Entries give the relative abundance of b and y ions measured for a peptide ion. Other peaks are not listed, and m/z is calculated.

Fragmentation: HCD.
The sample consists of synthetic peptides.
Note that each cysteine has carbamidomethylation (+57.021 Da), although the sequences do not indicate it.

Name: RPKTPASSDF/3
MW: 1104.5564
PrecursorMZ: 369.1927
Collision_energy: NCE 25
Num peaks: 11
166.086 53 y1
254.161 7 b2
281.113 3 y2
326.200 11 b6^2+
369.716 27 b7^2+
382.256 3 b3
413.233 9 b8^2+
470.746 100 b9^2+
483.304 8 b4
651.394 6 b6
738.426 2 b7

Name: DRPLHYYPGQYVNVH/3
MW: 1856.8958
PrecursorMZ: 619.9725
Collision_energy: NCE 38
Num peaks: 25
156.077 90 y1
255.145 21 y2
272.135 10 b2
310.169 100 b5^2+
369.188 24 y3
391.701 26 b6^2+
457.230 10 y8^2+
468.257 12 y4
473.233 7 b7^2+
482.272 48 b4
538.762 1 y9^2+
550.270 3 b9^2+
614.299 16 b10^2+
619.331 100 b5
631.320 9 y5
695.831 3 b11^2+
759.378 4 y6
782.394 20 b6
816.400 9 y7
913.453 12 y8
945.458 18 b7
1076.516 1 y9
1099.532 2 b9
1227.591 3 b10
1390.654 1 b11

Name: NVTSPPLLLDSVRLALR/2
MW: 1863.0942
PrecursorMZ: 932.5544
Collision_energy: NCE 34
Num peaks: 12
175.119 61 y1
214.119 38 b2
288.203 8 y2
315.166 11 b3
731.959 100 y13^2+
775.475 33 y14^2+
814.526 42 y7
825.999 31 y15^2+
1050.583 12 b10
1365.858 12 y12
1462.910 22 y13
1689.990 13 b16

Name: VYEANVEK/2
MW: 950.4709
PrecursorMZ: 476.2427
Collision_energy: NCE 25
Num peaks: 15
147.113 2 y1
263.139 30 b2
276.155 3 y2
345.177 1 y6^2+
375.224 1 y3
392.182 4 b3
426.709 9 y7^2+
463.219 1 b4
489.267 3 y4
560.304 18 y5
577.262 1 b5
676.330 1 b6
689.346 100 y6
805.373 1 b7
852.410 39 y7

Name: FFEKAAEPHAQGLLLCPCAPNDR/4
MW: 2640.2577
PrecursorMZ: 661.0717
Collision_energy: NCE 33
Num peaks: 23
175.119 22 y1
251.124 6 y4^2+
295.144 10 b2
415.185 50 y7^2+
424.187 6 b3
495.200 10 y8^2+
501.242 56 y4
529.259 8 b9^2+
572.279 32 y5
623.319 9 b5
628.807 9 b11^2+
637.326 3 b17^3+
657.317 24 b12^2+
694.356 6 b6
713.859 54 b13^2+
732.309 22 y6
770.401 65 b14^2+
823.398 12 b7
826.943 20 b15^2+
829.362 100 y7
906.959 10 b16^2+
989.393 6 y8
1128.547 5 b10

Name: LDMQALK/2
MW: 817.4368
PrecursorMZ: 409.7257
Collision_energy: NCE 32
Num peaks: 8
147.113 27 y1
229.118 23 b2
260.197 25 y2
331.234 36 y3
459.293 15 y4
559.254 6 b5
590.333 60 y5
705.360 100 y6

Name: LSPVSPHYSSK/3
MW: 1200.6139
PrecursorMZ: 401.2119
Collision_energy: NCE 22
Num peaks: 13
147.113 3 y1
201.123 26 b2
311.153 2 y5^2+
359.680 2 y6^2+
403.196 4 y7^2+
452.730 5 y8^2+
484.240 3 y4
501.256 100 y9^2+
544.772 19 y10^2+
621.299 2 y5
718.352 9 y6
805.384 17 y7
904.452 4 y8

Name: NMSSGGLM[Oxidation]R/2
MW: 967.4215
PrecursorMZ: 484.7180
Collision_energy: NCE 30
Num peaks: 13
175.119 6 y1
246.091 34 b2
318.660 1 y6^2+
322.154 3 y2
333.123 6 b3
362.176 1 y7^2+
427.697 1 y8^2+
435.238 1 y3
492.260 7 y4
549.281 22 y5
636.313 38 y6
723.345 100 y7
854.386 3 y8

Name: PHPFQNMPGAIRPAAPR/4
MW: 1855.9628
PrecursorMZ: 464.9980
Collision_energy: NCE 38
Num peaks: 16
175.119 73 y1
235.119 31 b2
256.153 1 y5^2+
272.172 6 y2
304.153 1 b5^2+
332.172 2 b3
361.174 1 b6^2+
414.246 2 y4
426.264 5 y8^2+
454.775 29 y9^2+
479.240 5 b4
503.301 100 y10^2+
511.299 23 y5
607.299 7 b5
625.843 2 y12^2+
721.342 12 b6